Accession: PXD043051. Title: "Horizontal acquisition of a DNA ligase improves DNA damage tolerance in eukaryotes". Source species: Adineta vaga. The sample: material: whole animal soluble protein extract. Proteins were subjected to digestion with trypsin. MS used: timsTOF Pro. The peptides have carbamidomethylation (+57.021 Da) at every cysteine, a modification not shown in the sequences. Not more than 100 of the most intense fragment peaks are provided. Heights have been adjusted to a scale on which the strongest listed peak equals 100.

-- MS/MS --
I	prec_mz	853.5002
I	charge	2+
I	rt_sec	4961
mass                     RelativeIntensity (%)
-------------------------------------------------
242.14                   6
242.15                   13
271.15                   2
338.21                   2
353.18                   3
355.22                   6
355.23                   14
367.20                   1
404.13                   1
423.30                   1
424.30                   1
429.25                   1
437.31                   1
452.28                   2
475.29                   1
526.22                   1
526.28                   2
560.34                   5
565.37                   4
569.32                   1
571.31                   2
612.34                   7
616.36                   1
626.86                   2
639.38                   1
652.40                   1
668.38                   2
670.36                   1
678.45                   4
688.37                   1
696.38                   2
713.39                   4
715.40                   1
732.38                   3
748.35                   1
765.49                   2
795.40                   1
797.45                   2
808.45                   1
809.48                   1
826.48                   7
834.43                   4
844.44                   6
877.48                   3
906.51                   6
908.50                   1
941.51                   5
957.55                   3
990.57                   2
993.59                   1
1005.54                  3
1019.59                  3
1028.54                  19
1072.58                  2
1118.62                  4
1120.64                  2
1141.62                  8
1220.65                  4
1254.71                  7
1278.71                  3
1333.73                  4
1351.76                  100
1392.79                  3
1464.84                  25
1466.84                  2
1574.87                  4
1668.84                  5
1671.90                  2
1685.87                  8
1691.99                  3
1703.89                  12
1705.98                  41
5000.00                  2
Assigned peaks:
b2 242.15
b3-NH3 338.21
b3 355.23
int(IPLL) 437.31
b4 452.28
y4 475.29
int(PLLSD) 526.28
b5 565.37
y10^2 571.31
y5 612.34
b11^2 616.36
int(PLLSDL) 639.38
b6 678.45
y6 713.39
b7 765.49
y7 826.48
y8 941.51
y9 1028.54
y10 1141.62
y11 1254.71
y12 1351.76
y13 1464.84
precursor 1705.98
Sequence: IQIPLLSDLTHQISK
Conf.: 0.99
Not ruled out: none close
Formula: C77H132N20O23 | Precursor mass error: +4.9 ppm | Intensity explained: 65% | Backbone bonds with an ion: 10 of 14 | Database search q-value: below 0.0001 | Residues the ladder does not order: I1-Q2, Q12-K15